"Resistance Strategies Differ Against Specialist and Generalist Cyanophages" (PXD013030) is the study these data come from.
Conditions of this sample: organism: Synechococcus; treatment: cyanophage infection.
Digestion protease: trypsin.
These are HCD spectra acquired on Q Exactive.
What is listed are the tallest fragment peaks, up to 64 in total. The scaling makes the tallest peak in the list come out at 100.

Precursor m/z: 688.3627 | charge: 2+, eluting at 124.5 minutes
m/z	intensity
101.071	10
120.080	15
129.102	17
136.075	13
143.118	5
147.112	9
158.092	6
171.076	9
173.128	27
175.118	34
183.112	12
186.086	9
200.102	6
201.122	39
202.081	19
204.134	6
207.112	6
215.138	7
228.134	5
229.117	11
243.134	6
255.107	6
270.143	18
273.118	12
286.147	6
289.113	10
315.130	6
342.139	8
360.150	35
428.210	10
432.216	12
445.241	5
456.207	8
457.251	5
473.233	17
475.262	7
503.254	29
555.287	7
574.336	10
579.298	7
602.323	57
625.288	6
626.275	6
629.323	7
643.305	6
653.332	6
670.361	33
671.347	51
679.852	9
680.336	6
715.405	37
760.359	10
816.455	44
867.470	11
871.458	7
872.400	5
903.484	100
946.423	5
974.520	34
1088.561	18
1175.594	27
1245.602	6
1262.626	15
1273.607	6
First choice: ISSNASTIVAS[Formyl]AAR
Probability: 85%
Chemical formula: C56H98N18O22
Monoisotopic mass: 1374.7103 Da
Error: +0.4 ppm
Backbone bonds with an ion: 11 of 13
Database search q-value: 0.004
Observed mass: 1374.711 Da
Residues whose order the peaks leave open: S11-A13
Fragment ions:
101.071	10	?
120.080	15	?
129.102	17	?
136.075	13	?
143.118	5	?
147.112	9	?
158.092	6	y1-17
171.076	9	?
173.128	27	a2
175.118	34	y1
183.112	12	b2-18
186.086	9	internal-NA
200.102	6	?
201.122	39	b2
202.081	19	internal-SN
204.134	6	?
207.112	6	?
215.138	7	internal-TI
228.134	5	?
229.117	11	?
243.134	6	?
255.107	6	internal-SNA-18
270.143	18	b3-18
273.118	12	internal-SNA
286.147	6	?
289.113	10	internal-SSN
315.130	6	?
342.139	8	?
360.150	35	internal-SSNA
428.210	10	?
432.216	12	y4
445.241	5	a5
456.207	8	b5-17
457.251	5	?
473.233	17	b5
475.262	7	?
503.254	29	y5
555.287	7	?
574.336	10	?
579.298	7	y12-18(2+)
602.323	57	y6
625.288	6	?
626.275	6	?
629.323	7	?
643.305	6	b7-18
653.332	6	?
670.361	33	?
671.347	51	?
679.852	9	p-17(2+)
680.336	6	?
715.405	37	y7
760.359	10	?
816.455	44	y8
867.470	11	?
871.458	7	?
872.400	5	?
903.484	100	y9
946.423	5	?
974.520	34	y10
1088.561	18	y11
1175.594	27	y12
1245.602	6	y13-17
1262.626	15	y13
1273.607	6	?